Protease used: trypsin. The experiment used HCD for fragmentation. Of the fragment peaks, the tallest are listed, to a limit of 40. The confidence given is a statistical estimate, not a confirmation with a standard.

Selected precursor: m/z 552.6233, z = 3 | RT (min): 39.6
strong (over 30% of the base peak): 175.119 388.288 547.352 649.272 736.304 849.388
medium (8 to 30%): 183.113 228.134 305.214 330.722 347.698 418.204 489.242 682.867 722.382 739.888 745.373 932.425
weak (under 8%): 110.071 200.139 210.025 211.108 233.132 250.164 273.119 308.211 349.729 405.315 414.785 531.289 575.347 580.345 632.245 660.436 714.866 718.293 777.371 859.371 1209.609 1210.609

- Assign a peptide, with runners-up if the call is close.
  INK[TMTpro]M[Oxidation]LSC[Carbamidomethyl]AGADR (confident)

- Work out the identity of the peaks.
  175.119 y1 | 418.204 y4 | 489.242 y5 | 649.272 y6 | 736.304 y7 | 849.388 y8 | 714.866 y10++ | 228.134 b2 | 660.436 b3 | 330.722 b3++ | 273.119 y2-NH3 | 632.245 y6-NH3 | 718.293 y7-H2O | 932.425 y9-CH4SO | 682.867 y10-CH4SO++ | 211.108 b2-NH3 | 200.139 a2 | 531.289 prec-CH4SO+++ | 547.352 int. NK[TMTpro] | 580.345 int. K[TMTpro]M[Oxidation] | 305.214 whole tag

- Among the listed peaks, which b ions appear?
  b2 and b3.

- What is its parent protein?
  Large ribosomal subunit protein uL16-like (Rpl10l, P86048, Mus musculus), residues 99 to 110 (other genes whose proteins hold it: 4).